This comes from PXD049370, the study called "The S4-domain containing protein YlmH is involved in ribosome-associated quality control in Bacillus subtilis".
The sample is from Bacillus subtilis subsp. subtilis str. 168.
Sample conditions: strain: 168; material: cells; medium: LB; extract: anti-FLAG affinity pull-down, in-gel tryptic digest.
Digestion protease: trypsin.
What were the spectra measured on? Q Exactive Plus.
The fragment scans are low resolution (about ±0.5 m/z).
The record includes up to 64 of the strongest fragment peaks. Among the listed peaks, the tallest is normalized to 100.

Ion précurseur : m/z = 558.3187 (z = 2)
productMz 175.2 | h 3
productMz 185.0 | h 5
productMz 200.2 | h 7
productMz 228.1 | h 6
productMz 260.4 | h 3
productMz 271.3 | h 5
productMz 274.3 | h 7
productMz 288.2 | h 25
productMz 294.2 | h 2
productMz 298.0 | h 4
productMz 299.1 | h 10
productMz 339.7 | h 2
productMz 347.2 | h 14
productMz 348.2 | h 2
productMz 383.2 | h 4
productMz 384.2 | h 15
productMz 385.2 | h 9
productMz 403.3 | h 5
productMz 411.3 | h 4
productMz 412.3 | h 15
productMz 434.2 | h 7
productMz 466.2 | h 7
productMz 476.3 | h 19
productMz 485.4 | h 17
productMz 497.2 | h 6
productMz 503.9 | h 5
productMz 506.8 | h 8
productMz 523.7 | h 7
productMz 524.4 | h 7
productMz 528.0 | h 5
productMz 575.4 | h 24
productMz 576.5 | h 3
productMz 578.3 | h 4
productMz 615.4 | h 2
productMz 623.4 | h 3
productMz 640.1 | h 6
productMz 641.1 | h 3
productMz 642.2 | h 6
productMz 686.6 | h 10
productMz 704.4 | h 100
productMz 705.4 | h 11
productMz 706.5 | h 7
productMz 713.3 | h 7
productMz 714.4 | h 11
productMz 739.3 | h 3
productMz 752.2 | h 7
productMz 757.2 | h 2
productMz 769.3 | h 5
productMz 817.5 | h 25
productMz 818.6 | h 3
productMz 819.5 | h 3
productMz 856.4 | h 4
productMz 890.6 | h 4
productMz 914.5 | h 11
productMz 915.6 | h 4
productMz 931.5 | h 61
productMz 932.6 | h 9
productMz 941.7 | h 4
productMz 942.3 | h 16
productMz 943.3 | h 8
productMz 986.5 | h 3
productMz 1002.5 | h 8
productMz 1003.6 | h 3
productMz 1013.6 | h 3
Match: LANIEVESLK
Certainty: 99%
PTMs: none | Formula: C49H86N12O17 | Theoretical neutral mass: 1114.6234 Da | Share of listed intensity explained: 61% | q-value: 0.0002 | From protein: Uncharacterized membrane protein YobI (yobI, O34784) | Protein positions: 444-453 | Protein's organism: Bacillus subtilis | Precursor neutral mass: 1114.623 Da
Interpreted peaks:
productMz 175.2 | h 3 | ann unassigned
productMz 185.0 | h 5 | ann unassigned
productMz 200.2 | h 7 | ann unassigned
productMz 228.1 | h 6 | ann unassigned
productMz 260.4 | h 3 | ann unassigned
productMz 271.3 | h 5 | ann a3
productMz 274.3 | h 7 | ann unassigned
productMz 288.2 | h 25 | ann y5++
productMz 294.2 | h 2 | ann unassigned
productMz 298.0 | h 4 | ann unassigned
productMz 299.1 | h 10 | ann b3
productMz 339.7 | h 2 | ann unassigned
productMz 347.2 | h 14 | ann y3
productMz 348.2 | h 2 | ann unassigned
productMz 383.2 | h 4 | ann unassigned
productMz 384.2 | h 15 | ann a4
productMz 385.2 | h 9 | ann unassigned
productMz 403.3 | h 5 | ann unassigned
productMz 411.3 | h 4 | ann unassigned
productMz 412.3 | h 15 | ann b4
productMz 434.2 | h 7 | ann unassigned
productMz 466.2 | h 7 | ann unassigned
productMz 476.3 | h 19 | ann y4
productMz 485.4 | h 17 | ann unassigned
productMz 497.2 | h 6 | ann unassigned
productMz 503.9 | h 5 | ann unassigned
productMz 506.8 | h 8 | ann unassigned
productMz 523.7 | h 7 | ann unassigned
productMz 524.4 | h 7 | ann unassigned
productMz 528.0 | h 5 | ann unassigned
productMz 575.4 | h 24 | ann y5
productMz 576.5 | h 3 | ann y5 13C
productMz 578.3 | h 4 | ann unassigned
productMz 615.4 | h 2 | ann unassigned
productMz 623.4 | h 3 | ann b6-NH3
productMz 640.1 | h 6 | ann unassigned
productMz 641.1 | h 3 | ann unassigned
productMz 642.2 | h 6 | ann unassigned
productMz 686.6 | h 10 | ann unassigned
productMz 704.4 | h 100 | ann y6
productMz 705.4 | h 11 | ann y6 13C
productMz 706.5 | h 7 | ann unassigned
productMz 713.3 | h 7 | ann unassigned
productMz 714.4 | h 11 | ann unassigned
productMz 739.3 | h 3 | ann unassigned
productMz 752.2 | h 7 | ann unassigned
productMz 757.2 | h 2 | ann unassigned
productMz 769.3 | h 5 | ann b7
productMz 817.5 | h 25 | ann y7
productMz 818.6 | h 3 | ann y7 13C
productMz 819.5 | h 3 | ann unassigned
productMz 856.4 | h 4 | ann b8
productMz 890.6 | h 4 | ann unassigned
productMz 914.5 | h 11 | ann y8-NH3
productMz 915.6 | h 4 | ann y8-NH3 13C
productMz 931.5 | h 61 | ann y8
productMz 932.6 | h 9 | ann y8 13C
productMz 941.7 | h 4 | ann unassigned
productMz 942.3 | h 16 | ann unassigned
productMz 943.3 | h 8 | ann unassigned
productMz 986.5 | h 3 | ann unassigned
productMz 1002.5 | h 8 | ann y9
productMz 1003.6 | h 3 | ann y9 13C
productMz 1013.6 | h 3 | ann unassigned